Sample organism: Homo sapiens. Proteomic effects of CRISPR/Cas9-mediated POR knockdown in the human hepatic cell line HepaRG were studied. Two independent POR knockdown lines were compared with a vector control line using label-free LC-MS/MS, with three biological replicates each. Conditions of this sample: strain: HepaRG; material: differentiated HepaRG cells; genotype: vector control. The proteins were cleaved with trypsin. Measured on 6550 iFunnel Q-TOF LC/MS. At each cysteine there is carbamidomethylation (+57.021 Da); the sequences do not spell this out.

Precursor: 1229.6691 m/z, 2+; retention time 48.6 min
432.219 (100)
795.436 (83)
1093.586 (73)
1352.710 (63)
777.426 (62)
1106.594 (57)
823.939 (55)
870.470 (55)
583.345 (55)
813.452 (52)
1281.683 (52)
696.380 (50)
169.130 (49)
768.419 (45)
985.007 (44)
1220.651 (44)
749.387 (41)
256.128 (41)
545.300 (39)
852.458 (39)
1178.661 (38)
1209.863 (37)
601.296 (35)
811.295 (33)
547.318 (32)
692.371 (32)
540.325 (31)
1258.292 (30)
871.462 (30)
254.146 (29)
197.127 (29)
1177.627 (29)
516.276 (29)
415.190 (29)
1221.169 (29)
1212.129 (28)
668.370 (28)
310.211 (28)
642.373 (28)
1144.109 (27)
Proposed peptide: ATTPVIMVGPGTGVAPFIGFIQER
Certainty: high
Chemical formula: C113H180N28O31S
Monoisotopic mass: 2457.3090 Da
Precursor mass error: +6.0 ppm
Matched intensity: 54%
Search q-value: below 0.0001
Source protein: NADPH--cytochrome P450 reductase (POR, P16435)
Measured neutral mass: 2457.324 Da
Annotated peaks:
  197.127 PV internal
  256.128 b3-H2O+
  310.211 PVI internal
  415.190 y3-NH3+
  432.219 y3+
  545.300 y4+
  583.345 b6+
  692.371 y5+
  696.380 b7-H2O+
  749.387 y6+
  795.436 b8-H2O+
  813.452 b8+
  852.458 b9-H2O+
  870.470 b9+
  1106.594 y9+
  1177.627 y10+
  1220.651 precursor-H2O++
  1281.683 b14+
  1352.710 b15+